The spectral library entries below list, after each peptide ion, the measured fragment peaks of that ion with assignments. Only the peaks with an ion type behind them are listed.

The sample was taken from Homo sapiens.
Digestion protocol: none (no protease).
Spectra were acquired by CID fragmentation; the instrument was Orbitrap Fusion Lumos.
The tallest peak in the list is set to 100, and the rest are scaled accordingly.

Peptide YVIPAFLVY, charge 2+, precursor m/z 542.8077
    182.081	27 = y1
    185.164	4 = int VI-28
    213.160	10 = int VI
    235.143	5 = a2
    263.139	15 = b2
    281.149	11 = y2
    376.223	35 = b3
    394.233	62 = y3
    691.381	100 = b6
    709.392	67 = y6
    804.465	27 = b7
    822.472	2 = y7
    903.533	99 = b8
Match probability: 99%